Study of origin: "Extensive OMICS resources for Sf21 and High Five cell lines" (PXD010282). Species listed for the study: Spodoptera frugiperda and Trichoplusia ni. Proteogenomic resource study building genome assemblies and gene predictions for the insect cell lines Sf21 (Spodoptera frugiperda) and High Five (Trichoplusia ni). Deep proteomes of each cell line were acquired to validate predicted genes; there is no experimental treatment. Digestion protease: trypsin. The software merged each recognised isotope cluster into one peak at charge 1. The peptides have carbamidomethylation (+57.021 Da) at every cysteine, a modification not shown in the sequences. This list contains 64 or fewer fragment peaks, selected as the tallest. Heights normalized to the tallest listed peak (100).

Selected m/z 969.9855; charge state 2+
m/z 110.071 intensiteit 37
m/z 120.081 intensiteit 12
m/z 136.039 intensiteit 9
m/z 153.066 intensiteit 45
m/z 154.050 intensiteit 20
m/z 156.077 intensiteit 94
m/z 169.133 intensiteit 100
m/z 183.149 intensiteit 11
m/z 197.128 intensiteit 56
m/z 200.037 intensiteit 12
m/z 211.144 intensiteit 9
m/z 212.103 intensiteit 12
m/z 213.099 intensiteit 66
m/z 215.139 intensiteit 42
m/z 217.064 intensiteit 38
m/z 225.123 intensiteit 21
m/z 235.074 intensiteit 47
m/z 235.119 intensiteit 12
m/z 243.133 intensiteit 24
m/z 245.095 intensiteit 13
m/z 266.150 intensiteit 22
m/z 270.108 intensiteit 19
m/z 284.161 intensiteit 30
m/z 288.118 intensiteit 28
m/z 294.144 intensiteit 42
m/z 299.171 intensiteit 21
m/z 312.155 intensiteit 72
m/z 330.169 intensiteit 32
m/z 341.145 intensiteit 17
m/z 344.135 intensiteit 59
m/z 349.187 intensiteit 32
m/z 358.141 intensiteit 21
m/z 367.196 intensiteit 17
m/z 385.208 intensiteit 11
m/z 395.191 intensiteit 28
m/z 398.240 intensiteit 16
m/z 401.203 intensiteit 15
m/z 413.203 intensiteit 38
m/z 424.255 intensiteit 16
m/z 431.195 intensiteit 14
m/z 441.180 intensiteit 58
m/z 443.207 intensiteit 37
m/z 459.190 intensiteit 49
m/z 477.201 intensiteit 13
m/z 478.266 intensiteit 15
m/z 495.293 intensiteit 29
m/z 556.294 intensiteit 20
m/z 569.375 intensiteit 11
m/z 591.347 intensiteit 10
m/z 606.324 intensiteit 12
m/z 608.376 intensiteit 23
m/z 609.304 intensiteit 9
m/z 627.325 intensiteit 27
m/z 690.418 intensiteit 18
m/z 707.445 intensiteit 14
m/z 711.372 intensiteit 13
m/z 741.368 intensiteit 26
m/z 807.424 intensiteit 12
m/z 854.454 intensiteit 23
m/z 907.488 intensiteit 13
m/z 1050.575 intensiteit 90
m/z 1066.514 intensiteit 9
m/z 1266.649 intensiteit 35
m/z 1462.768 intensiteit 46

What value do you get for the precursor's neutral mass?
The value is 1937.956 Da, the product of (m/z − 1.00728) and 2.

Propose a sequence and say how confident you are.
ELSM(ox)PVSEPVLNALVMGH, 99%

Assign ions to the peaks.
ion	m/z
imm H	110.071
y1	156.077
int(PV-CO)	169.133
int(PV)	197.128
y2	213.099
a2	215.139
int(SM(ox)-H2O)	217.064
b2-H2O	225.123
int(SM(ox))	235.074
b2	243.133
int(M(ox)P)	245.095
int(PVS-H2O)	266.150
int(PVS)	284.161
int(LNA)	299.171
b3-H2O	312.155
b3	330.169
y3	344.135
int(VLNA)	398.240
b4-CH4SO	413.203
int(PVLN)	424.255
int(SM(ox)PV)	431.195
y4	443.207
b4-H2O	459.190
b4	477.201
int(PVLNA)	495.293
y5	556.294
int(PVLNAL)	608.376
y6	627.325
y7	741.368
y8	854.454
y10	1050.575
y12	1266.649
y14	1462.768

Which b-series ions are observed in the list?
b2, b3 and b4.